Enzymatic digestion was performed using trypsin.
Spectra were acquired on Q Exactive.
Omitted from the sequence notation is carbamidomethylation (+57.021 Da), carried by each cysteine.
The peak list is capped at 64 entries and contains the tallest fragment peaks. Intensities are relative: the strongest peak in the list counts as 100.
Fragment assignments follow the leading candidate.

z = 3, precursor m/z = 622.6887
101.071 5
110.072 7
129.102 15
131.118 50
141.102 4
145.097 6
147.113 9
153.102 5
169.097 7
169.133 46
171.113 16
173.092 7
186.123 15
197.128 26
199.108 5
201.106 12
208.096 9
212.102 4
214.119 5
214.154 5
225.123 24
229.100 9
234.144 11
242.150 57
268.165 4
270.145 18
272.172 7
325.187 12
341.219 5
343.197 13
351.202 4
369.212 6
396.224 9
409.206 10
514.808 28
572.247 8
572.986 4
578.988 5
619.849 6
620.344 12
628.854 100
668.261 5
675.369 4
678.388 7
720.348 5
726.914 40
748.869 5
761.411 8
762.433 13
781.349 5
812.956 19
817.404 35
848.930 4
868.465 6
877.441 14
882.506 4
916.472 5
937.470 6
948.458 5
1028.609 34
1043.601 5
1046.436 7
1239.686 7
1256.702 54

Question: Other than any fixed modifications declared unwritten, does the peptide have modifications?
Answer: No, nothing to report.

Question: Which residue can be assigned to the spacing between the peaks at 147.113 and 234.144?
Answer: They sit 87.031 apart, and that matches serine (S) (residue mass 87.032).

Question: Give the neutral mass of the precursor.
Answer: 1865.044 Da, from (m/z − 1.00728) × 3.

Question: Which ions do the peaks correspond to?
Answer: 147.11 y1; 234.14 y2; 1028.61 y9; 514.81 y9^2; 1256.70 y11; 628.85 y11^2; 678.39 y12^2; 726.91 y13^2; 762.43 y14^2; 812.96 y15^2; 242.15 b2; 343.20 b3; 129.10 y1-H2O; 619.85 y11-H2O^2; 620.34 y11-NH3^2; 868.47 y16-NH3^2; 225.12 b2-NH3; 325.19 b3-H2O; 396.22 b4-H2O; 214.15 a2; 141.10 int. AP-CO; 145.10 int. TA-CO; 169.10 int. AP; 169.13 int. PV-CO; 173.09 int. TA; 186.12 int. NV-CO; 197.13 int. PV; 201.11 int. PM-CO; 214.12 int. NV; 229.10 int. PM; 268.17 int. APV; 270.15 int. TAP; 369.21 int. TAPV; 101.07 imm. Q

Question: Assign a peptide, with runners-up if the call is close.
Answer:
- LQTAPVPMPDLKNVKSK (prob. 0.99)